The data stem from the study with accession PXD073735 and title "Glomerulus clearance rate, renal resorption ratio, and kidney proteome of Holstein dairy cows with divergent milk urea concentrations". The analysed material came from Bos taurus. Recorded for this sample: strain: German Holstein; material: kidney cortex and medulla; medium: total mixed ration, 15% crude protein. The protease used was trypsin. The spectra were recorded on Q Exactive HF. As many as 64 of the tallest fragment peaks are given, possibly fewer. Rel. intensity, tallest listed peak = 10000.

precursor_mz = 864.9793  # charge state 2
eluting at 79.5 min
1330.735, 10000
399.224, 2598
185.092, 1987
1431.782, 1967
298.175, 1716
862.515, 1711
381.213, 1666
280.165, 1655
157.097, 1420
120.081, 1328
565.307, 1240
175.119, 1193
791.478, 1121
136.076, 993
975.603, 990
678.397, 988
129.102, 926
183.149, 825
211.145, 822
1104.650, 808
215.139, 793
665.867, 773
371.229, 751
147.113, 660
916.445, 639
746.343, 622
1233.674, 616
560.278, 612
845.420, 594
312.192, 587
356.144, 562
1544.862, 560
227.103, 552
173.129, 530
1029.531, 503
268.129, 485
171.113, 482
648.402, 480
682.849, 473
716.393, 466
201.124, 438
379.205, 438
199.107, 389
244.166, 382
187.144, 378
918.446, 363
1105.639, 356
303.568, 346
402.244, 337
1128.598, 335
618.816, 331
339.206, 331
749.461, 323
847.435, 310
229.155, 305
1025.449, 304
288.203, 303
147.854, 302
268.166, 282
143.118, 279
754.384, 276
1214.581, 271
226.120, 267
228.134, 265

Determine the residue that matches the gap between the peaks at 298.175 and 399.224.
The separation is 101.049, consistent with threonine (T) at residue mass 101.048.

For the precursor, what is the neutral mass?
Taking the proton mass 1.00728 off the m/z and then multiplying by 2 gives 1727.944 Da.

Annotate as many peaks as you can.
136.076,Imm-Y
157.097,a2
171.113,internal TP-CO
175.119,y1
183.149,internal PI-CO
185.092,b2
187.144,internal IT-CO
199.107,internal TP
211.145,internal PI
215.139,internal IT
227.103,internal PE
228.134,internal NL
280.165,b3-H2O
288.203,y2
298.175,b3
312.192,internal PIT
356.144,internal PEE
371.229,a4
381.213,b4-H2O
399.224,b4
402.244,y3
565.307,y4
665.867,y11++
678.397,y5
716.393,y12++
791.478,y6
862.515,y7
975.603,y8
1104.650,y9
1233.674,y10
1330.735,y11
1431.782,y12
1544.862,y13

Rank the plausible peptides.
#1 SPITPEELALIYNLR (0.99)

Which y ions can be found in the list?
y1, y2, y3, y4, y5, y6, y7, y8, y9, y10, y11, y12 and y13.

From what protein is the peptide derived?
Small ribosomal subunit protein mS29 (DAP3, P82922), residues 279 to 293.

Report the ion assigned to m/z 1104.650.
m/z 1104.650 = y9; the last 9 residues (ELALIYNLR), charge 1+.